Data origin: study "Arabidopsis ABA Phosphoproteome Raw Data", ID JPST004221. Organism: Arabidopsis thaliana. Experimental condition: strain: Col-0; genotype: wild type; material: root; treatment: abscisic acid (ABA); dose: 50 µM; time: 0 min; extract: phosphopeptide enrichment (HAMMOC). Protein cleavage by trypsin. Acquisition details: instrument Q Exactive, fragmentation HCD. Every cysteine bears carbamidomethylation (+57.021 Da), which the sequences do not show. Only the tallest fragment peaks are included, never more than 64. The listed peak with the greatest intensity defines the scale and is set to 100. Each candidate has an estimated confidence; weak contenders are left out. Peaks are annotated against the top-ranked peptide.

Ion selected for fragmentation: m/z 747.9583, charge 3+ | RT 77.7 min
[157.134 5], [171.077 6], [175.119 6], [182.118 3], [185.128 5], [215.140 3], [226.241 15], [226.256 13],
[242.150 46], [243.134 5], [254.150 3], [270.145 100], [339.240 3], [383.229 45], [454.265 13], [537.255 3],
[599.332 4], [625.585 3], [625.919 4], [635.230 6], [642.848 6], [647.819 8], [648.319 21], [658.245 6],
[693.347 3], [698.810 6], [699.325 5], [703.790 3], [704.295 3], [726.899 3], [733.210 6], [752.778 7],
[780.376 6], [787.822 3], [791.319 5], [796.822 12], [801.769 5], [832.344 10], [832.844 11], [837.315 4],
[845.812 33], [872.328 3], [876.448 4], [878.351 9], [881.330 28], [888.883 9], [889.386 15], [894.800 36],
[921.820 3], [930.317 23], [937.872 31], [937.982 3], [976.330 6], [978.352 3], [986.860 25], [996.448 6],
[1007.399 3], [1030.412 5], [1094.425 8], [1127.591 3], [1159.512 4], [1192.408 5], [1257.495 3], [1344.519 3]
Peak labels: 270.145 b3+ | 242.150 a3+ | 383.229 b4+ | 894.800 y15++ | 845.812 y15-H3PO4++ | 937.872 y17-H3PO4++ | 881.330 y16-H3PO4++ | 986.860 y17++ | 930.317 y16++ | 454.265 b5+ | 878.351 y8-H3PO4+ | 1094.425 y10-H3PO4+ | 752.778 y13-H3PO4++ | 171.077 b2+ | 733.210 y5+ | 658.245 y17+++ | 976.330 y8+ | 175.119 y1+ | 635.230 y5-H3PO4+ | 791.319 y7-H3PO4+ | 157.134 int(LA-CO) | 801.769 y13++ | 185.128 int(LA) | 1192.408 y10+ | 1257.495 y11-H3PO4+ | 1344.519 y12-H3PO4+ | 1007.399 y9-H3PO4+ | 978.352 y17-NH3++
Rank 1: [Acetyl]-AGVLAGECSYSESGVS[Phospho]S[Phospho]HSR, 0.40; else [Acetyl]-AGVLAGECSYSESGVS[Phospho]SHS[Phospho]R, 0.30; else [Acetyl]-AGVLAGECSYSESGVSS[Phospho]HS[Phospho]R, 0.30
Same sequence; the site is what is uncertain.